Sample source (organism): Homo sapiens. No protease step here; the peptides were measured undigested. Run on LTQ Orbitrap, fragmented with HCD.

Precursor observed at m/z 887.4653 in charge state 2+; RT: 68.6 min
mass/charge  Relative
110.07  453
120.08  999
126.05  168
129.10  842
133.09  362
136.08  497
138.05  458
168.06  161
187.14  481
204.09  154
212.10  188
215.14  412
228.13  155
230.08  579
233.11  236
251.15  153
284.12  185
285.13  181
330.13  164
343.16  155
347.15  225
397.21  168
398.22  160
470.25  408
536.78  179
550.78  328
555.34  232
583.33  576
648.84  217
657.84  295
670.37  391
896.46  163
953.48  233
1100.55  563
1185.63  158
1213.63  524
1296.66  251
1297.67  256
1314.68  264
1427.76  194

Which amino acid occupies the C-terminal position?
V, valine.

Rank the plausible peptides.
GKFHISPEGFLTINDV
P(correct): 98%

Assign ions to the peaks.
110.07 = immonium H, 120.08 = immonium F, 187.14 = internal LT-28, 215.14 = internal LT, 228.13 = internal IN, 230.08 = internal ND, 233.11 = y2, 251.15 = internal HI, 284.12 = internal PEG, 285.13 = internal FH, 330.13 = y3-17, 343.16 = internal IND, 347.15 = y3, 398.22 = internal FHI, 470.25 = b4, 550.78 = b10^2, 555.34 = a5, 583.33 = b5, 648.84 = b12-18^2, 657.84 = b12^2, 670.37 = b6, 896.46 = b8, 953.48 = b9, 1100.55 = b10, 1185.63 = a11, 1213.63 = b11, 1296.66 = b12-18, 1297.67 = b12-18 isotope, 1314.68 = b12, 1427.76 = b13

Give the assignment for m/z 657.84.
m/z 657.84 is due to b12^2, that is, the first 12 residues (GKFHISPEGFLT), charge 2+.

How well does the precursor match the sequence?
Calc. m/z 887.4621, error +3.6 ppm.

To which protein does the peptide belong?
Peroxidasin homolog (PXDN, Q92626), residues 569 to 584.